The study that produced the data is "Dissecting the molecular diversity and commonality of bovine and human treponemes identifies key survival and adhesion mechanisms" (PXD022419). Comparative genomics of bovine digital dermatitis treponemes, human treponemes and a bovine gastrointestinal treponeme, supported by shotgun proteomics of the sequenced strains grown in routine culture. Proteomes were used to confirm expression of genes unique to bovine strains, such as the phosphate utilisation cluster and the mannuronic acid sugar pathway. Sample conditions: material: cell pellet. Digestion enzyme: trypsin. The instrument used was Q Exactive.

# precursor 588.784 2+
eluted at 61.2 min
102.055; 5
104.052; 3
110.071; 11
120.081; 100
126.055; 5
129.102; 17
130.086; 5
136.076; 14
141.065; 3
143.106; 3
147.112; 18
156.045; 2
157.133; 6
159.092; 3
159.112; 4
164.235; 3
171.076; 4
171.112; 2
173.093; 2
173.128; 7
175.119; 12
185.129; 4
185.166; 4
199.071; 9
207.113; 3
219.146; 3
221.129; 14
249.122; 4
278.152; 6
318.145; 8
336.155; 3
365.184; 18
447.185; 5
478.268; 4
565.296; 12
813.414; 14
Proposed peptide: ESFTFSISMK, firm
Mods: none; Formula: C53H81N11O17S; Explained intensity: 70%; Residues the ladder does not order: E1-F3, T4-F5
Ions assigned: 102.055 (a1) | 104.052 (imm M) | 120.081 (imm F) | 129.102 (y1-H2O) | 130.086 (y1-NH3) | 147.112 (y1) | 199.071 (b2-H2O) | 221.129 (internal FT-CO) | 249.122 (internal FT) | 278.152 (y2) | 336.155 (a3) | 365.184 (y3) | 447.185 (b4-H2O) | 478.268 (y4) | 565.296 (y5) | 813.414 (y7)